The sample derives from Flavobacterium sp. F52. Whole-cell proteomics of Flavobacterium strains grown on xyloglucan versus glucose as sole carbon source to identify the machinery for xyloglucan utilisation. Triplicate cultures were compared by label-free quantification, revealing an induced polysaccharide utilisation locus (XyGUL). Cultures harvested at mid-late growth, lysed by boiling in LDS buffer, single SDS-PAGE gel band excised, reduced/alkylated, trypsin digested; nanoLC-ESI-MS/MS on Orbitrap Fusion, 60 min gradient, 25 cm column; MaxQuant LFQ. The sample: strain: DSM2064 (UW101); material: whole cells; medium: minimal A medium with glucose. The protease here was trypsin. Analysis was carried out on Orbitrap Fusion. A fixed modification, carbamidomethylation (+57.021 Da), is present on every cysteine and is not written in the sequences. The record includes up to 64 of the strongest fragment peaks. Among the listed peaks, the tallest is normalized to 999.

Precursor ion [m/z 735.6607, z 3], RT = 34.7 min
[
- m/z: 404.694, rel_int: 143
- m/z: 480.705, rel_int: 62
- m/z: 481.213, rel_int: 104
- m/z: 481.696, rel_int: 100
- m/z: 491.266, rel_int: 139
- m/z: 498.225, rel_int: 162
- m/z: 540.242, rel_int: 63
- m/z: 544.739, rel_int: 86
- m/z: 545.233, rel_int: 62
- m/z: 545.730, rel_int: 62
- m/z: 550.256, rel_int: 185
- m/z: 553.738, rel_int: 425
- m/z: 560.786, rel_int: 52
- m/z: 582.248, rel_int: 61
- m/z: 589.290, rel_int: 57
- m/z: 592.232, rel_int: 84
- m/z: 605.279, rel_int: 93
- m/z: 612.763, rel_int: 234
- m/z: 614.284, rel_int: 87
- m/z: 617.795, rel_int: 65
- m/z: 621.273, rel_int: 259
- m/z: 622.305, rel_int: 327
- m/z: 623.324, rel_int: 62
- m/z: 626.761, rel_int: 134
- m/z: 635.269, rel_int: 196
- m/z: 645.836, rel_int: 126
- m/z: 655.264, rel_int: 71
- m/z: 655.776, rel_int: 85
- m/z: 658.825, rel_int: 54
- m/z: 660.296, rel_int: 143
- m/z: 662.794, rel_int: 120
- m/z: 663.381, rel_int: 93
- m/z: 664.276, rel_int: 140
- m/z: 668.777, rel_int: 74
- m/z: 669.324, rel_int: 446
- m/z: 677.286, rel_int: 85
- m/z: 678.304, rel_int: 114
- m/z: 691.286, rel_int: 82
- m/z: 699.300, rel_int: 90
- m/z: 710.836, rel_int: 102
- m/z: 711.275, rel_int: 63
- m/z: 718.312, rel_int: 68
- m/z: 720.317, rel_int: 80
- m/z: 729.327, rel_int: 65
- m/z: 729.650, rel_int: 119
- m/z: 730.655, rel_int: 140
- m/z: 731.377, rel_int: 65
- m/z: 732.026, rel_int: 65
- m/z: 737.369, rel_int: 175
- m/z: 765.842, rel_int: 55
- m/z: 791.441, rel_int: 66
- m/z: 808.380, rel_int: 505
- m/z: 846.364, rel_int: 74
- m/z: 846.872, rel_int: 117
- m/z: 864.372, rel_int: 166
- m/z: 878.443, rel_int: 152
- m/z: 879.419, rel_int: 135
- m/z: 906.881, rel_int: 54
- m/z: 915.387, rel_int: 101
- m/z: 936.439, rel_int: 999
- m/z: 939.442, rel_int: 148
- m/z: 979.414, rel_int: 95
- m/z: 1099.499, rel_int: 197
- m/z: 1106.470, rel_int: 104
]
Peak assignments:
ion	m/z
y4	491.266
y5 +M	622.305
y6 +W	808.380
y6^2+	404.694
y7 +A	879.419
y8 +G	936.439
y9 +Y	1099.499
y9^2+	550.256
y10^2+ +Q	614.284
b5	678.304
b7 +GE	864.372
b9 +NQ	1106.470
b9^2+	553.738
b10^2+ +Y	635.269
b12^2+ +GA	699.300
y5-NH3	605.279
y11-NH3^2+	662.794
b5-H2O	660.296
b7-H2O	846.364
b8-H2O^2+	480.705
b9-H2O^2+	544.739
b10-NH3^2+	626.761
b11-NH3^2+	655.264
precursor-H2O^3+	729.650
Candidate: EKEQYGENQYGAWMNVMK (confidence 99%)
PTMs: none
Elemental formula: C96H141N25O31S2
Cleavages seen: 9 of 17
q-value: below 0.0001
Measured neutral mass: 2203.960 Da
Stretches of unproven order: E1-Y5, G6-E7, N15-K18